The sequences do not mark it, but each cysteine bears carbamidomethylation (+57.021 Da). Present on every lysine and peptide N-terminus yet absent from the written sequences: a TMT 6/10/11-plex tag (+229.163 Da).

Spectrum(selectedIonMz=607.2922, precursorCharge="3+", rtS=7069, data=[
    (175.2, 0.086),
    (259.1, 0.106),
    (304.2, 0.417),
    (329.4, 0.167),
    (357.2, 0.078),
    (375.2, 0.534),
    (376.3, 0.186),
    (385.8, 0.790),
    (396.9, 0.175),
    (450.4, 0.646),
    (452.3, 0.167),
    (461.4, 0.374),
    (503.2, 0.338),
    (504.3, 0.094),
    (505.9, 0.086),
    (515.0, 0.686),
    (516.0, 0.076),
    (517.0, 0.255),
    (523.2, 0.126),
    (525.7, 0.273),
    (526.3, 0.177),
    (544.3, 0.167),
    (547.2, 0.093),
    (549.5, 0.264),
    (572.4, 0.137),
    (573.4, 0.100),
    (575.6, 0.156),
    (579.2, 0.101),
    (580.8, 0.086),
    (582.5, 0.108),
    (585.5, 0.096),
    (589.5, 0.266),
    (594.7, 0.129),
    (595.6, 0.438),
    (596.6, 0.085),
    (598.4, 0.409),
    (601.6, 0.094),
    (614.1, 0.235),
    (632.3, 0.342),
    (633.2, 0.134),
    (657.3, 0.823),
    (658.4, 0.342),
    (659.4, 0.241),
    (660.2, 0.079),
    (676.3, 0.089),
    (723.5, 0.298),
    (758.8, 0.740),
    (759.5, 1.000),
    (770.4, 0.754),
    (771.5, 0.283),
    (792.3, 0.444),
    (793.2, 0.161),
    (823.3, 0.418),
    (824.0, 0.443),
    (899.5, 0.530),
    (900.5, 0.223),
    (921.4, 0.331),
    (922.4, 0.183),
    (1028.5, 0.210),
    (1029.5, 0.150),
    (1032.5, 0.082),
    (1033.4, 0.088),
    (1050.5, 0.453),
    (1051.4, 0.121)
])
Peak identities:
| m/z | ion |
|---|---|
| 175.2 | y1 +R |
| 304.2 | y2 +E |
| 375.2 | y3 +A |
| 503.2 | y4 +Q |
| 632.3 | y5 +E |
| 792.3 | y6 +C |
| 396.9 | y6^2 |
| 921.4 | y7 +E |
| 461.4 | y7^2 |
| 1050.5 | y8 +E |
| 525.7 | y8^2 |
| 582.5 | y9^2 +L |
| 544.3 | b3 +EAN |
| 657.3 | b4 +L |
| 770.4 | b5 +L |
| 899.5 | b6 +E |
| 450.4 | b6^2 |
| 1028.5 | b7 +E |
| 515.0 | b7^2 |
| 594.7 | b8^2 +C |
| 723.5 | b10^2 +EQ |
| 758.8 | b11^2 +A |
| 823.3 | b12^2 +E |
| 357.2 | y3-H2O |
| 452.3 | y7-H2O^2 |
| 1033.4 | y8-NH3 |
| 505.9 | b7-H2O^2 |
| 376.3 | y3 13C |
| 504.3 | y4 13C |
| 633.2 | y5 13C |
| 658.4 | b4 13C |
| 771.5 | b5 13C |
| 793.2 | y6 13C |
| 900.5 | b6 13C |
| 922.4 | y7 13C |
| 1029.5 | b7 13C |
| 1051.4 | y8 13C |
First choice: EANLLEECEQAER
Posterior probability: 0.99
Molecular formula: C71[13C]4H123N20[15N]O29S | Theoretical neutral mass: 1818.8621 Da | Intensity explained: 65% | From protein: ERO1-like protein alpha (Ero1a, Q8R4A1) | Organism: Rattus norvegicus | Precursor neutral mass: 1818.855 Da | Order not fixed by the main ion series: E1-N3

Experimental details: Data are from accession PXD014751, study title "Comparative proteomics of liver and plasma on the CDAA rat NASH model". Species of origin: Rattus norvegicus. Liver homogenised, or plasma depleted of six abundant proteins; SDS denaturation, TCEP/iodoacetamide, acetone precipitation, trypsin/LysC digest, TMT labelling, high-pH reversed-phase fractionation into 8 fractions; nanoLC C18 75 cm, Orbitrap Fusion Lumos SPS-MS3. Sample conditions: strain: Han Wistar (RjHan:WI); time: 12 weeks on diet; diet: CDAA and CSAA animals mixed in one TMT plex. Protease: trypsin. Spectra from Orbitrap Fusion Lumos, fragmentation method CID. The fragment scans are low resolution (about ±0.5 m/z).